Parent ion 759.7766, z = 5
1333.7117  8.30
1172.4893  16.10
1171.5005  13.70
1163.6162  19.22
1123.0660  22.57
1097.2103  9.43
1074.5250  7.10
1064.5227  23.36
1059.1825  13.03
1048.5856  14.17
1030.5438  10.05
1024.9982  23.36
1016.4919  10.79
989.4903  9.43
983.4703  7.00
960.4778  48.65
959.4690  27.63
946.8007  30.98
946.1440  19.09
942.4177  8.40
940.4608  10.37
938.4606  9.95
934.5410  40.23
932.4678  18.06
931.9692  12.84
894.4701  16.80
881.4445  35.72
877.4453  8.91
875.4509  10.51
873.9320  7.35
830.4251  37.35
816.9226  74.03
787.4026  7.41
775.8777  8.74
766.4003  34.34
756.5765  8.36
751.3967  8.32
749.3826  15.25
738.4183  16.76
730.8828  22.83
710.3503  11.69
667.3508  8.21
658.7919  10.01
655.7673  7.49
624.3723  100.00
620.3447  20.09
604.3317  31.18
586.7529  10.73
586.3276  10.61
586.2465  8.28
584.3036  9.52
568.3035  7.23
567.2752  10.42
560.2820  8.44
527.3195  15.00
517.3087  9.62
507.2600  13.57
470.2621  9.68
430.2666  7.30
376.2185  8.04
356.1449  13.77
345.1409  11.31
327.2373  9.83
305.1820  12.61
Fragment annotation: 305.1820 (y3), 376.2185 (y4), 507.2600 (y5), 620.3447 (y6), 749.3826 (y7), 730.8828 (y14^2), 766.4003 (y15^2), 816.9226 (y16^2), 881.4445 (y17^2), 931.9692 (y18^2), 960.4778 (y19^2), 1024.9982 (y20^2), 1074.5250 (y21^2), 1123.0660 (y22^2), 875.4509 (y25^3), 946.1440 (y27^3), 1064.5227 (y30^3), 604.3317 (b6), 830.4251 (b8), 959.4690 (b9), 775.8777 (b14^2), 873.9320 (b16^2), 938.4606 (b17^2), 1059.1825 (b30^3), 1016.4919 (y20-NH3^2), 586.3276 (b6-H2O), 356.1449 (internal PEE), 932.4678 (y18^2 iso1)
Matches:
1) KLSSSTPEEPDHNKPVEGTETATRPATNAELMASAK | 0.99
Modified residues: none; Formula: C158H260N46O60S; Monoisotopic mass: 3793.8429 Da; Explained intensity: 53%; Backbone bonds with an ion: 18 of 35; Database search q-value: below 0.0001; Order not fixed by the main ion series: K1-T6, P7-E8, P10-D11, H12-K14, T23-A29, S34-K36

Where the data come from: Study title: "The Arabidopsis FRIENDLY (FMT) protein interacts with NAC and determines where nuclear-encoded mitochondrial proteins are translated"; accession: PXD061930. Material from Arabidopsis thaliana was analysed. The study asks which proteins are near the Arabidopsis FRIENDLY (FMT) protein during translation, using TurboID proximity labelling. Seedlings expressing Turbo-FMT or the Turbo-YFP control were labelled with biotin, with or without prior cycloheximide to block translation. Biotinylated proteins were purified and identified by LC-MS/MS. The sample: material: seedlings; time: 8 days growth, 6 h biotin labelling; medium: liquid medium; extract: streptavidin-purified biotinylated proteins, on-bead trypsin digest. The digest was prepared with trypsin. The spectra were recorded on Q Exactive Plus.